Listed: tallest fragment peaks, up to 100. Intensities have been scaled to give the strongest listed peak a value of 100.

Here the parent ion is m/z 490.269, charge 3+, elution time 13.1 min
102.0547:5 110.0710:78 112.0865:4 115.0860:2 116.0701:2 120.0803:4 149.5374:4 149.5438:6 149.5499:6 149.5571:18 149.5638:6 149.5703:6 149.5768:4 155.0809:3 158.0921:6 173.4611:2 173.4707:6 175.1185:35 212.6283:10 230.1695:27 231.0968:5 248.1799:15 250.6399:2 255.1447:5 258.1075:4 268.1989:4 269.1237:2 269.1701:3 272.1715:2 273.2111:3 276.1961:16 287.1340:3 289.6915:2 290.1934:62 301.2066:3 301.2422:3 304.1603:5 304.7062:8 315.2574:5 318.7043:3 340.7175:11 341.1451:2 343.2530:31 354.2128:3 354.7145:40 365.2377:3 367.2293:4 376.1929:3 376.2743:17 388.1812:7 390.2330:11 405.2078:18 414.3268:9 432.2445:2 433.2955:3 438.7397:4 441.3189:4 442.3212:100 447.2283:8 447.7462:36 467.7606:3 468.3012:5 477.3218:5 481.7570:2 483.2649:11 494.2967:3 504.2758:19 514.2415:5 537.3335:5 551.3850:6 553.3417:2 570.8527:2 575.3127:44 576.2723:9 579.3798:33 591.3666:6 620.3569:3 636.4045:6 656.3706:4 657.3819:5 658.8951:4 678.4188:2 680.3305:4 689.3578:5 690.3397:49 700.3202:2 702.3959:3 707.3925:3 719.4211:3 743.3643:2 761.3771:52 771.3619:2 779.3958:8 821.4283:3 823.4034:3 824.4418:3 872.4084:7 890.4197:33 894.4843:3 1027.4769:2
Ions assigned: 175.1185 (y1 +R) | 304.1603 (y2 +E) | 405.2078 (y3 +T) | 504.2758 (y4 +V) | 575.3127 (y5 +A) | 690.3397 (y6 +D) | 761.3771 (y7 +A) | 890.4197 (y8 +E) | 1027.4769 (y9 +H) | 514.2415 (y9++) | 343.2530 (b1 +[TMT6plex]-L) | 442.3212 (b2 +V) | 579.3798 (b3 +H) | 290.1934 (b3++) | 354.7145 (b4++ +E) | 390.2330 (b5++ +A) | 894.4843 (b6 +D) | 447.7462 (b6++) | 483.2649 (b7++ +A) | 158.0921 (y1-NH3) | 287.1340 (y2-NH3) | 388.1812 (y3-NH3) | 743.3643 (y7-H2O) | 872.4084 (y8-H2O) | 438.7397 (b6-H2O++) | 315.2574 (a1) | 414.3268 (a2) | 551.3850 (a3) | 231.0968 (int(TE)) | 258.1075 (int(ADA)) | 102.0547 (imm E) | 110.0710 (imm H) | 112.0865 (imm R-NH3) | 230.1695 (cleaved tag)
Ranking:
- [TMT6plex]-LVHEADAVTER, 0.99
Mods: a TMT 6/10/11-plex tag on the N-terminus
Calculated mass: 1467.7884 Da
Intensity explained: 71%
Source protein: Acyltransferase-like protein (CTHT_0031150, G0S4J1)
Species: Chaetomium thermophilum
Neutral mass: 1467.785 Da

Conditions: This one is from Thermochaetoides thermophila. Digested with trypsin. Fragmentation: HCD; instrument: Q Exactive Plus.